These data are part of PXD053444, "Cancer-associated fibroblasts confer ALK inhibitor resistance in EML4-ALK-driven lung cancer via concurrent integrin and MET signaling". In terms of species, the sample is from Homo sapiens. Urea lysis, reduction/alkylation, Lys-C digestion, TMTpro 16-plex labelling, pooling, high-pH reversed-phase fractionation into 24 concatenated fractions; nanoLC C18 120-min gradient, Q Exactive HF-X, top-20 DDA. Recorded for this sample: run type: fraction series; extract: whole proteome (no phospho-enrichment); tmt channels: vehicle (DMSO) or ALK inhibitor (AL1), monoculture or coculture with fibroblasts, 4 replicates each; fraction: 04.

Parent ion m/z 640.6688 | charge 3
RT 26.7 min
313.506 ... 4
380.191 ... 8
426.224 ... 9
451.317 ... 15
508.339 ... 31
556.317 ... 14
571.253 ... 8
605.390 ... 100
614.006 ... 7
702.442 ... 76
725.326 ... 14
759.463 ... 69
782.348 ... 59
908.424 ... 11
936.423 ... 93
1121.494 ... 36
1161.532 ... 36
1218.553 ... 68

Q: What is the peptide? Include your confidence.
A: NGERGGPGGPGPQGPPGK[TMTpro]
Confidence: high, 99%

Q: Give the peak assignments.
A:
- y1, 451.32
- y2, 508.34
- y3, 605.39
- y4, 702.44
- y5, 759.46
- b6, 571.25
- b8, 725.33
- b9, 782.35
- b11, 936.42
- b13, 1161.53
- b14, 1218.55
- a11, 908.42
- internal PGPQ, 380.19

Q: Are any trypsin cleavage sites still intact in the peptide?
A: Number missed: 1, directly after R4.

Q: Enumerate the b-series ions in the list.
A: b6, b8, b9, b11, b13 and b14.

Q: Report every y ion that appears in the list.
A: y1, y2, y3, y4 and y5.

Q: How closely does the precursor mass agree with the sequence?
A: Compared with the calculated m/z (640.6717), the error amounts to -4.6 ppm.